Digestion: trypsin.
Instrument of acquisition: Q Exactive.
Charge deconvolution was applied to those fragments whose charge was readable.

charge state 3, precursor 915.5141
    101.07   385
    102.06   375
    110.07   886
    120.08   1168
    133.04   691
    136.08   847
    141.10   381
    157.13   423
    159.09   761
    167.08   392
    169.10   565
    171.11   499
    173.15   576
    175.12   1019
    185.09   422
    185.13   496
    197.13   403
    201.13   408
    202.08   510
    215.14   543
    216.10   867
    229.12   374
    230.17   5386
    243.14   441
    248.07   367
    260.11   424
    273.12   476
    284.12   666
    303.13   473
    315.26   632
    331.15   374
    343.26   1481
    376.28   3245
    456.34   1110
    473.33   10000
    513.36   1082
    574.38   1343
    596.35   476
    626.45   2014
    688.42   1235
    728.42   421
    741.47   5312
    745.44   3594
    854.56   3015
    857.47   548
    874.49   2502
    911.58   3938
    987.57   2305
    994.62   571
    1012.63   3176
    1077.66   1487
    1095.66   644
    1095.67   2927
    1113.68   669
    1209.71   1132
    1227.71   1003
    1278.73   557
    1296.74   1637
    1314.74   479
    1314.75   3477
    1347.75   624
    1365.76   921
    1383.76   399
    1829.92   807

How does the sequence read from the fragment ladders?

Taking the precursor at m/z 915.5141 with its charge of 3+, we get a neutral mass of 2743.520 Da.

y ladder as read from the C-terminus, with water plus a proton (19.018) as the base:
y1 376.28: +357.26 = K(+229.16)
y2 473.33: +97.05 = P
y3 574.38: +101.05 = T
y4 688.42: +114.04 = N
y5 745.44: +57.02 = G
y6 874.49: +129.05 = E
y7 987.57: +113.08 = L/I
End of the y ladder to MH+: 1756.96 = residues not identified by this step

Starting from a proton (1.007), the b series reads from the N-terminus:
b1 343.26: +342.25 = L/I with the terminal +229.16
b2 456.34: +113.08 = L/I
b3 513.36: +57.02 = G
b4 626.45: +113.09 = L/I
b5 741.47: +115.02 = D
b6 854.56: +113.09 = L/I
b7 911.58: +57.02 = G
b8 1012.63: +101.05 = T
b9 1113.68: +101.05 = T
b10 1227.71: +114.03 = N
b11 1314.74: +87.03 = S

Across the two ladders, b 1314.74 to the complement of y 987.57: 443.23 = residues not identified by this step

The steps fix (+229.16)-LLGLDLGTTNS[443.23 Da]LEGNTPK(+229.16), where a mass stands for residues that they leave open. Any L could be I.

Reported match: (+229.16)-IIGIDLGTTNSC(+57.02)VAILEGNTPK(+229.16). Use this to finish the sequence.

Gap 443.23 -> C(+57.02)VAI (443.220)
Its calculated mass is 2743.520 Da, and the precursor gives 2743.520.

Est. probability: 99%
Explained peaks: 376.28 is y1, 473.33 is y2, 574.38 is y3, 688.42 is y4, 745.44 is y5, 874.49 is y6, 987.57 is y7, 343.26 is b1, 456.34 is b2, 513.36 is b3, 626.45 is b4, 741.47 is b5, 854.56 is b6, 911.58 is b7, 1012.63 is b8, 1113.68 is b9, 1227.71 is b10, 1314.74 is b11, 728.42 is y5-NH3, 857.47 is y6-NH3, 994.62 is b8-H2O, 1095.66 is b9-H2O, 1209.71 is b10-H2O, 1296.74 is b11-H2O, 315.26 is a1, 157.13 is int AI-CO, 171.11 is int IG, 185.13 is int AI, 201.13 is int ID-CO, 202.08 is int NS, 215.14 is int LE-CO, 216.10 is int TN, 229.12 is int ID, 243.14 is int LE, 248.07 is int SC(+57.02), 260.11 is int C(+57.02)V, 273.12 is int GNT, 303.13 is int TNS, 331.15 is int C(+57.02)VA, 102.06 is immonium E, 133.04 is immonium C(cam), 230.17 is tag ion